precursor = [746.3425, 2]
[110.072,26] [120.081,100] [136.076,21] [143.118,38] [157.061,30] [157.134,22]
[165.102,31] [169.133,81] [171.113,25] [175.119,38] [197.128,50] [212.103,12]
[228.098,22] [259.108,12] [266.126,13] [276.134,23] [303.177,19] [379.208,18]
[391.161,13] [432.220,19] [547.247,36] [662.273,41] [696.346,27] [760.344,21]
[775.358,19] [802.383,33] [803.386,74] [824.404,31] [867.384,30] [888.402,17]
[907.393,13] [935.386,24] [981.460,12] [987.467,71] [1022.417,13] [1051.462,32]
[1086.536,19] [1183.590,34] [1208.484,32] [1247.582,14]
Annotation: y1 at 175.12, y2 at 303.18, y3 at 432.22, y4 at 547.25, y5 at 662.27, y6 at 775.36, y7 at 935.39, y10 at 1208.48, b2 at 171.11, a2 at 143.12
Possible peptides: {"GIIGTDC[Carbamidomethyl]LN[Deamidated]DEQR": "99%"}
Formula: C59H98N18O25S; Theoretical neutral mass: 1490.6671 Da; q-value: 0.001; Neutral mass: 1490.670 Da; Order not shown by the fragments: G1-I2, G4-D6

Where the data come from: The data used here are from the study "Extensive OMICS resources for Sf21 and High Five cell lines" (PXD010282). Species listed for the study: Spodoptera frugiperda and Trichoplusia ni. enzyme=trypsin. Processing: isotope clusters collapsed and converted to charge 1; other peaks left as measured.